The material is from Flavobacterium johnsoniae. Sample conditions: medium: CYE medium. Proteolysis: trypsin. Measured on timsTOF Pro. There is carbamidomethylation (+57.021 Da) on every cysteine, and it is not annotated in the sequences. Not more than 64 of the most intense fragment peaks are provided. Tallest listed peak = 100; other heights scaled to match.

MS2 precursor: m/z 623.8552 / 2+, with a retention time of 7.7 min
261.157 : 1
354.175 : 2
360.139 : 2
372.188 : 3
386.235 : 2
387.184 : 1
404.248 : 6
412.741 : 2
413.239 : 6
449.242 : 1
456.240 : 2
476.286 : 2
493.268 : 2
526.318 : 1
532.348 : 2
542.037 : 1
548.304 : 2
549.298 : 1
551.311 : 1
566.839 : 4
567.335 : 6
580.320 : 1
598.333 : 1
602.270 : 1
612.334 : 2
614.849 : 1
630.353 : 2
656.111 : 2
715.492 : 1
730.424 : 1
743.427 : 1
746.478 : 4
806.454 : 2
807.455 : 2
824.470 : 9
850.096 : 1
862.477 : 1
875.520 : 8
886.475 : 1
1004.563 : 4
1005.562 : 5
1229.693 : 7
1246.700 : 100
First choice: GGKEETIKGTVK (very strong, 99%)
Molecular formula: C53H95N15O19 | Error: +2.4 ppm | Matched intensity: 68% | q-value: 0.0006 | Species: Flavobacterium johnsoniae | Observed mass: 1245.696 Da | Residues whose order the peaks leave open: G9-K12
Peak identities: 1246.700 -> parent+; 875.520 -> y8+; 404.248 -> y4+; 1005.562 -> y9+ iso1; 566.839 -> y10++; 746.478 -> y7+; 1004.563 -> y9+; 372.188 -> b4+; 386.235 -> y4-H2O+; 532.348 -> y5+; 354.175 -> b4-H2O+; 614.849 -> parent-H2O++; 602.270 -> b6+